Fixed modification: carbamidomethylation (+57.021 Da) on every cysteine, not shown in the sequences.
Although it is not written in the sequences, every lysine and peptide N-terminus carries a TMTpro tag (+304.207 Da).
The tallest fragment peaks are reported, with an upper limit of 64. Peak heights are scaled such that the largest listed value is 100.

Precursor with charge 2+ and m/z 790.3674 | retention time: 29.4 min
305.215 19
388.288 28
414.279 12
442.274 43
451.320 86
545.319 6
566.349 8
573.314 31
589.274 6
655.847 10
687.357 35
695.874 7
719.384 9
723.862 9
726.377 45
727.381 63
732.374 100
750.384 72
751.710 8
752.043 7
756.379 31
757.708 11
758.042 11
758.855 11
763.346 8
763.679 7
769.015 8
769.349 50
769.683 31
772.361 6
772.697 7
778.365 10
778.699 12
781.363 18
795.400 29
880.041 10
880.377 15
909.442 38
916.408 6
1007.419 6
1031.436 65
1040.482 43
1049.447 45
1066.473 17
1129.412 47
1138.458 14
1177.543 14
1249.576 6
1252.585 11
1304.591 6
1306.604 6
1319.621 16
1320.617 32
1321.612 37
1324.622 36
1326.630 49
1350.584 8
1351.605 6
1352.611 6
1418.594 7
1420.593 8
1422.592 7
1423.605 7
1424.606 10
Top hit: HMNS(+79.97)CDK
ID confidence: 99%
Calculated monoisotopic mass: 1578.7181 Da; Intensity explained: 41%; Source protein: VPS13 domain-containing protein, putative (PF3D7_1346400, C0H5H6); Species: Plasmodium falciparum; Precursor neutral mass: 1578.720 Da
Fragment annotation:
| m/z | ion |
|---|---|
| 305.215 | tag ion |
| 414.279 | a1 |
| 442.274 | b1 |
| 451.320 | y1 |
| 545.319 | a2 |
| 566.349 | y2 |
| 573.314 | b2 |
| 687.357 | b3 |
| 726.377 | y3 |
| 756.379 | b4-H3PO4 |
| 781.363 | precursor-H2O 2+ |
| 795.400 | y4-H3PO4 |
| 909.442 | y5-H3PO4 |
| 916.408 | b5-H3PO4 |
| 1007.419 | y5 |
| 1031.436 | b6-H3PO4 |
| 1040.482 | y6-H3PO4 |
| 1129.412 | b6 |
| 1138.458 | y6 |

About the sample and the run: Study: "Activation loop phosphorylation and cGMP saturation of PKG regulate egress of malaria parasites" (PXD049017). Source organism: Plasmodium falciparum 3D7. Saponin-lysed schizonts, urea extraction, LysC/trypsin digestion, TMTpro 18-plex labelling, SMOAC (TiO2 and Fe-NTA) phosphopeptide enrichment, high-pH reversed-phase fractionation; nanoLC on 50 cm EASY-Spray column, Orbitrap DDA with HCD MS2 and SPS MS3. Recorded for this sample: strain: 3D7; material: schizonts; treatment: compound 2 for 2 h then washout for 15 min; extract: phosphopeptides (SMOAC TiO2 and Fe-NTA), high pH reversed-phase fraction; tmt mix: PKG-GFP control, pkg T695A and pkg T695E lines (rapamycin treated), 3 biological x 2 technical replicates; fraction: 4. Cleavage enzyme: trypsin. Recorded with CID fragmentation (instrument: Orbitrap Eclipse).